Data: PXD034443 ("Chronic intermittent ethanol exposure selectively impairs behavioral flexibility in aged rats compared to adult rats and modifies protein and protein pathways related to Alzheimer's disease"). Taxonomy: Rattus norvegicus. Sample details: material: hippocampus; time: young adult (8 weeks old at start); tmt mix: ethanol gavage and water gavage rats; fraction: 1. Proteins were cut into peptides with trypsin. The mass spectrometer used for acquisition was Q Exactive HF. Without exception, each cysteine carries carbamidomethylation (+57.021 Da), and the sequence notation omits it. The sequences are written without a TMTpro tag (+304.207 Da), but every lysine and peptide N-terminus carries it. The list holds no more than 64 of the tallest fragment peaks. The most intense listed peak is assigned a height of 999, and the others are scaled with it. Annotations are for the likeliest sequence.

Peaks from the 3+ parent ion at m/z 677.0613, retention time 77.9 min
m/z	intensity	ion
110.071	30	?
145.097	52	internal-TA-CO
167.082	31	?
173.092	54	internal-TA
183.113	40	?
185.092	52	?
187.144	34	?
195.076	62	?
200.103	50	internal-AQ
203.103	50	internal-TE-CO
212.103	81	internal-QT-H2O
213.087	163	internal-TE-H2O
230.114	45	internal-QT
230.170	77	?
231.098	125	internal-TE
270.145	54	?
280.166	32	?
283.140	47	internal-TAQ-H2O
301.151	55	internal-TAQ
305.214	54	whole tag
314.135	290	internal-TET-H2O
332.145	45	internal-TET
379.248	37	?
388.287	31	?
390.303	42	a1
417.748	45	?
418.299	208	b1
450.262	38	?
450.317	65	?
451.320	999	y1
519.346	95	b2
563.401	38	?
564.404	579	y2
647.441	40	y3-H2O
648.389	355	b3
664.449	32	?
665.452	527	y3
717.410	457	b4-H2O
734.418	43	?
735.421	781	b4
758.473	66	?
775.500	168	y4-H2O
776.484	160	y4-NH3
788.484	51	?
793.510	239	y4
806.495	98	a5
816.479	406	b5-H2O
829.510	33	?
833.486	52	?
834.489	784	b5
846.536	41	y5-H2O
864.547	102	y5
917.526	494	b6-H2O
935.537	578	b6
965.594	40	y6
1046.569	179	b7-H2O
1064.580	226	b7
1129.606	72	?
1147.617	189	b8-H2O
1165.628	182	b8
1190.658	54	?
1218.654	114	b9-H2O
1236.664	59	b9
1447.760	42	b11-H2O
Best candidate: ITESVTETAQTIK - almost certain, 99%
Modifications: only the fixed ones; Elemental formula: C76[13C]14H155N17[15N]4O30; Precursor error: +1.0 ppm; Explained intensity: 90%; Bonds covered: 12 of 12; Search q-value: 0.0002; Protein: Synapse-associated protein 1 (Syap1, A6K2N4); Position in protein: 81-93; Protein's organism: Rattus norvegicus; Measured neutral mass: 2028.162 Da; Stretches of unproven order: none